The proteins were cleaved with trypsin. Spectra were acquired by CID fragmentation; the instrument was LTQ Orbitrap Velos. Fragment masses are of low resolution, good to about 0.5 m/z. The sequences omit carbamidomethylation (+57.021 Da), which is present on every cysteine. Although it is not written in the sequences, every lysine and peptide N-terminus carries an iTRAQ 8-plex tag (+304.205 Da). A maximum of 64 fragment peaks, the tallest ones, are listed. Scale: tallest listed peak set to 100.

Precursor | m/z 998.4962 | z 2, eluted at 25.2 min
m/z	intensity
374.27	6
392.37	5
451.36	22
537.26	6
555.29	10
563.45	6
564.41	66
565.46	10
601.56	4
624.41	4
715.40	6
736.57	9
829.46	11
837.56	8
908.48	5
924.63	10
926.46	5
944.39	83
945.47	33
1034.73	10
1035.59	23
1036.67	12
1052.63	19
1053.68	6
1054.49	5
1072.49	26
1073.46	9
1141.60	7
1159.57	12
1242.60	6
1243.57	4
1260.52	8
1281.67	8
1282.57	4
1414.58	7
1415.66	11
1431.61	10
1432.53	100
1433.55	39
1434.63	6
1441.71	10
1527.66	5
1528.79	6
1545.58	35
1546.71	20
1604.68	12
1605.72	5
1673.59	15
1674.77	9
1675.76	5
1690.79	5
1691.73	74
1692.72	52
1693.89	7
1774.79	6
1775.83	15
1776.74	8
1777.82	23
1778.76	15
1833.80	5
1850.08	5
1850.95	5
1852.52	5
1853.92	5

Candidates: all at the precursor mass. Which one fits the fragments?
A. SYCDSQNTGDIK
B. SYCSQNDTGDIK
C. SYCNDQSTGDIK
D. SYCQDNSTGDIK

SYCNDQSTGDIK, option C.

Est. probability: 99%
What each peak is: 1432.53 [b(10)], 944.39 [b(5)], 564.41 [y(2)], 1433.55 [b(10)+i], 1545.58 [b(11)], 945.47 [b(5)+i], 1072.49 [b(6)], 1035.59 [y(7)-NH3], 451.36 [y(1)], 1546.71 [b(11)+i], 1052.63 [y(7)], 1604.68 [y(11)], 1036.67 [y(7)-NH3+i], 1159.57 [b(7)], 1415.66 [b(10)-NH3], 829.46 [b(4)], 924.63 [y(6)], 565.46 [y(2)+i], 1441.71 [y(10)], 555.29 [b(2)], 1073.46 [b(6)+i], 736.57 [y(4)], 1281.67 [y(9)], 837.56 [y(5)], 1260.52 [b(8)], 1414.58 [b(10)-H2O], 1141.60 [b(7)-H2O], 715.40 [b(3)], 537.26 [b(2)-H2O], 1053.68 [y(7)+i], 1242.60 [b(8)-H2O], 1528.79 [b(11)-NH3], 1605.72 [y(11)+i], 926.46 [b(5)-H2O], 1527.66 [b(11)-H2O], 392.37 [b(1)], 1282.57 [y(9)+i]